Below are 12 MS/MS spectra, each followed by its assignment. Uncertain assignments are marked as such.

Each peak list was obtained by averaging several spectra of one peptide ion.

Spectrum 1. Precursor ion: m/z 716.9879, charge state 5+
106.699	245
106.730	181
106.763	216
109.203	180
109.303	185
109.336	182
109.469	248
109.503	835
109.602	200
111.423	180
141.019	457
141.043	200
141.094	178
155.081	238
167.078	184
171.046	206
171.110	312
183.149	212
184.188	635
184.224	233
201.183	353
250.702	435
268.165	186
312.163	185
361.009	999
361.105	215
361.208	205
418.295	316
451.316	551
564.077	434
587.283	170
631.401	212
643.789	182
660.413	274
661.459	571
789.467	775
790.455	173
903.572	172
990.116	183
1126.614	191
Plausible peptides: {"(itraq8)-LEIELAEVEMPGLVSC(cam)VTEFGPSQPLK(itraq8)": 0.60, "something unlisted": 0.40}
Assignments: {"y1 +K(itraq8)": 451.316, "y3 +PL": 661.459, "b1 +(itraq8)-L": 418.295, "b3 +EI": 660.413, "b4 +E": 789.467, "int PGL": 268.165}

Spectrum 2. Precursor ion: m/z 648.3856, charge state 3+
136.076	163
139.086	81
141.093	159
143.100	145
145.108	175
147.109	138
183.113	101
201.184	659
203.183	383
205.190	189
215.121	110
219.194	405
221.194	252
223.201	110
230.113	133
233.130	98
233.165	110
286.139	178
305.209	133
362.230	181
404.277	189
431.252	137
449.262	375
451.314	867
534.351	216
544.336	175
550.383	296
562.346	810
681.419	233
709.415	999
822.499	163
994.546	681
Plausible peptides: {"(itraq8)-GSLFLGDVATQVK(itraq8)": 0.99}
Mods: an iTRAQ 8-plex tag on the N-terminus and an iTRAQ 8-plex tag on K13 | Chemical formula: C74[13C]14H147N21[15N]2O25 | Calculated monoisotopic mass: 1942.1349 Da
Assignments: {"y1 +K(itraq8)": 451.314, "y2 +V": 550.383, "b1 +(itraq8)-G": 362.230, "b2 +S": 449.262, "b3 +L": 562.346, "b4 +F": 709.415, "b5 +L": 822.499, "b7 +GD": 994.546, "b2-H2O": 431.252, "b3-H2O": 544.336, "a3": 534.351, "a4": 681.419, "int TQ": 230.113, "int LGD": 286.139, "tag ion": 305.209}

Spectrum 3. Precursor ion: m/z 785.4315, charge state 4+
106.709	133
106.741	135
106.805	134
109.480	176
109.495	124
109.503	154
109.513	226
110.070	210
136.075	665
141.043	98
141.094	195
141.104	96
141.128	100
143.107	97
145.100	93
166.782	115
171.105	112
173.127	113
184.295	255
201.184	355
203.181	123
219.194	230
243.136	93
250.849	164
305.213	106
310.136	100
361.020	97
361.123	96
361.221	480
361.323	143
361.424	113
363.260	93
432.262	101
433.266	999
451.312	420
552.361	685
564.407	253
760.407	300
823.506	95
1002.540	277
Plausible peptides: {"(itraq8)-QPTELELQQAFHQGQYIASITK(itraq8)": 0.90}
Mods: an iTRAQ 8-plex tag on the N-terminus and an iTRAQ 8-plex tag on K22 | Chemical formula: C127[13C]14H224N36[15N]2O42 | Calculated monoisotopic mass: 3137.6971 Da
Assignments: {"y1 +K(itraq8)": 451.312, "y2 +T": 552.361, "y5 +ASI": 823.506, "b1 +(itraq8)-Q": 433.266, "b4 +PTE": 760.407, "b6 +LE": 1002.540, "int EL": 243.136, "imm. H": 110.070, "imm. Y": 136.075, "tag ion": 305.213}

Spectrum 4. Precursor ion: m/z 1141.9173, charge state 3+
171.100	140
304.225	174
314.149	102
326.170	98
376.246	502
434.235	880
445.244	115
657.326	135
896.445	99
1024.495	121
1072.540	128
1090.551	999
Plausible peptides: {"(itraq8)-APSFIFVEDRPAPLDATSDPPSLFDGTTR": 0.60, "something unlisted": 0.40}
Assignments: {"y4": 434.235, "y8": 896.445, "y10 +PP": 1090.551, "b1 +(itraq8)-A": 376.246, "y10-H2O": 1072.540, "int PLD": 326.170, "int PSFI": 445.244, "int PPSLFD": 657.326}

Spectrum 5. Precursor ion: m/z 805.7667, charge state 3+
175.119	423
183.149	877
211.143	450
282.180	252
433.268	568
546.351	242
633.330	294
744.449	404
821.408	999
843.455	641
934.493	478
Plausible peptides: {"(itraq8)-QLC(cam)DLPLAEDIPIASNSVR": 0.90}
Mods: an iTRAQ 8-plex tag on the N-terminus and carbamidomethylation on C3 | Chemical formula: C97[13C]7H175N28[15N]O34S | Calculated monoisotopic mass: 2414.2782 Da
Assignments: {"y1 +R": 175.119, "y6": 633.330, "y8 +PI": 843.455, "b1 +(itraq8)-Q": 433.268, "b2 +L": 546.351, "b4 +C(cam)D": 821.408, "b5 +L": 934.493, "int LP-CO": 183.149, "int LP": 211.143, "int PLA": 282.180}

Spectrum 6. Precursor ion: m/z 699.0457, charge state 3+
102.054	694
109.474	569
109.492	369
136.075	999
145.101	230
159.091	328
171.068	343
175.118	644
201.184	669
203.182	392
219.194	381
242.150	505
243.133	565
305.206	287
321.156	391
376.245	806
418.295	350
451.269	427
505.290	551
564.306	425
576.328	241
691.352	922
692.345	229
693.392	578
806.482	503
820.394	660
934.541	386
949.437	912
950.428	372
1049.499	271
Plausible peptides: {"(itraq8)-AEADEEVLQILELYR": 0.99}
Mods: an iTRAQ 8-plex tag on the N-terminus | Chemical formula: C86[13C]7H151N22[15N]O31 | Calculated monoisotopic mass: 2094.1152 Da
Assignments: {"y1 +R": 175.118, "y3 +LY": 451.269, "y5 +LE": 693.392, "y6 +I": 806.482, "y7 +Q": 934.541, "b1 +(itraq8)-A": 376.245, "b2 +E": 505.290, "b3 +A": 576.328, "b4 +D": 691.352, "b5 +E": 820.394, "b6 +E": 949.437, "y2-NH3": 321.156, "int LQ": 242.150, "int LE": 243.133, "imm. E": 102.054, "imm. Y": 136.075, "tag ion": 305.206, "b4 M+1": 692.345, "b6 M+1": 950.428}

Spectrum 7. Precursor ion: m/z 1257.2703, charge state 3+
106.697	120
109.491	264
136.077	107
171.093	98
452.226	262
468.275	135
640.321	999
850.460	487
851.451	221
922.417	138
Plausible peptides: {"(itraq8)-YGDPLIYVTEN(deam)GFSTSGGPIPFTEAFHDYNR": 0.60, "something unlisted": 0.40}
Assignments: {"y3 +YNR": 452.226, "y7": 922.417, "b1 +(itraq8)-Y": 468.275, "b3 +GD": 640.321, "b5 +PL": 850.460, "imm. Y": 136.077, "b5 M+1": 851.451}

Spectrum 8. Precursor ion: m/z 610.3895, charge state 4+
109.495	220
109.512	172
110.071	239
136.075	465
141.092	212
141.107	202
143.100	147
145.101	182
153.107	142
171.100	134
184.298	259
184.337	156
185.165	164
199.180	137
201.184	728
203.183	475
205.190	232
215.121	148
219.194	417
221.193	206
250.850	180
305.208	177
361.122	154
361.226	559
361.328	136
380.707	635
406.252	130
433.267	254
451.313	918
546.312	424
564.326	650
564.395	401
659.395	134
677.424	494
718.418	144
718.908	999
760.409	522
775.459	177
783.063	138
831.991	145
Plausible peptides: {"(itraq8)-TGTIPDK(itraq8)DILVLIK(itraq8)": 0.99}
Mods: an iTRAQ 8-plex tag on the N-terminus, an iTRAQ 8-plex tag on K7 and an iTRAQ 8-plex tag on K14 | Chemical formula: C91[13C]21H196N25[15N]3O30 | Calculated monoisotopic mass: 2437.5288 Da
Assignments: {"y1 +K(itraq8)": 451.313, "y2 +I": 564.395, "b1 +(itraq8)-T": 406.252, "b3 +GT": 564.326, "b4 +I": 677.424, "b8++": 718.908, "b9++ +I": 775.459, "b10++ +L": 831.991, "b3-H2O": 546.312, "b4-H2O": 659.395, "int PDK(itraq8)D": 760.409, "tag ion": 305.208}

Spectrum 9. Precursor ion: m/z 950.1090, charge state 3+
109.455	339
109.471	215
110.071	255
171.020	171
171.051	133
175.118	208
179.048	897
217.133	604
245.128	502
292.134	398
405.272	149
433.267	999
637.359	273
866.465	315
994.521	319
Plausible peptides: {"(itraq8)-QGFTQQPGLYC(cam)HDGYANAPFIC(cam)": 0.90}
Mods: an iTRAQ 8-plex tag on the N-terminus, carbamidomethylation on C11 and carbamidomethylation on C22 | Chemical formula: C120[13C]7H182N33[15N]O37S2 | Calculated monoisotopic mass: 2847.3052 Da
Assignments: {"y1 +C(cam)": 179.048, "y2 +I": 292.134, "b1 +(itraq8)-Q": 433.267, "b3 +GF": 637.359, "b5 +TQ": 866.465, "b6 +Q": 994.521, "a1": 405.272, "int PF-CO": 217.133, "int PF": 245.128, "imm. H": 110.071}

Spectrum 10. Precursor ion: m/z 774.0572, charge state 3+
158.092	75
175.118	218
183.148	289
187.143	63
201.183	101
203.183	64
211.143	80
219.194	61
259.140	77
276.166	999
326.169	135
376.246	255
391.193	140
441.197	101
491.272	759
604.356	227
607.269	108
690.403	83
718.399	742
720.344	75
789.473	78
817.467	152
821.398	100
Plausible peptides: {"(itraq8)-ADLNVPLDDNQTITDDTR": 0.99}
Mods: an iTRAQ 8-plex tag on the N-terminus | Chemical formula: C89[13C]7H158N27[15N]O38 | Calculated monoisotopic mass: 2319.1497 Da
Assignments: {"y1 +R": 175.118, "y2 +T": 276.166, "y3 +D": 391.193, "y5 +TD": 607.269, "y6 +I": 720.344, "y7 +T": 821.398, "b1 +(itraq8)-A": 376.246, "b2 +D": 491.272, "b3 +L": 604.356, "b4 +N": 718.399, "b5 +V": 817.467, "y1-NH3": 158.092, "y2-NH3": 259.140, "a4": 690.403, "a5": 789.473, "int PL-CO": 183.148, "int PL": 211.143, "int PLD": 326.169, "int PLDD": 441.197}

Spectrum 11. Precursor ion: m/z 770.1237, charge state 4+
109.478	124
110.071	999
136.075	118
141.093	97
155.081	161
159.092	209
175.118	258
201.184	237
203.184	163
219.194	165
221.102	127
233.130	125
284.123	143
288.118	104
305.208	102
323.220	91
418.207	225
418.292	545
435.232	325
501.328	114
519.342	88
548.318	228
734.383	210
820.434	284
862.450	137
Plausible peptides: {"(itraq8)-ITADDAPGETWHM(ox)VFSHQGEIPYR": 0.65, "(itraq8)-ITADDAPGETW(ox)HMVFSHQGEIPYR": 0.25}
The peaks do not settle the modification site.
Assignments for the first candidate: {"y1 +R": 175.118, "y3 +PY": 435.232, "y4 +I": 548.318, "y6 +GE": 734.383, "y7 +Q": 862.450, "b1 +(itraq8)-I": 418.292, "b2 +T": 519.342, "b5 +ADD": 820.434, "y3-NH3": 418.207, "b2-H2O": 501.328, "int PG": 155.081, "int DAP": 284.123, "int TAD": 288.118, "imm. H": 110.071, "imm. Y": 136.075, "imm. W": 159.092, "tag ion": 305.208}

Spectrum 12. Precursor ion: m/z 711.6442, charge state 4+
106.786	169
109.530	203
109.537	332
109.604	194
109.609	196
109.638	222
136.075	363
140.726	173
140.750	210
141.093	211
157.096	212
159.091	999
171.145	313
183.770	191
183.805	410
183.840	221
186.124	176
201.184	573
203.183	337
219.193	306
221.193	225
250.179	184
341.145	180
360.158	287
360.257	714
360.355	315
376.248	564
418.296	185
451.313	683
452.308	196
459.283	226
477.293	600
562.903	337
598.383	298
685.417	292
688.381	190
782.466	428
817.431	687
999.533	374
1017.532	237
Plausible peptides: {"(itraq8)-ATPNEISWINVFANSIPSFK(itraq8)": 0.90}
Mods: an iTRAQ 8-plex tag on the N-terminus and an iTRAQ 8-plex tag on K20 | Chemical formula: C118[13C]14H203N31[15N]2O36 | Calculated monoisotopic mass: 2842.5479 Da
Assignments: {"y1 +K(itraq8)": 451.313, "y2 +F": 598.383, "y3 +S": 685.417, "y4 +P": 782.466, "b1 +(itraq8)-A": 376.248, "b2 +T": 477.293, "b4 +PN": 688.381, "b5 +E": 817.431, "b7 +IS": 1017.532, "b2-H2O": 459.283, "b7-H2O": 999.533, "int PNE": 341.145, "imm. W": 159.091}

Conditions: Species: Arabidopsis thaliana. The fragmentation method was HCD.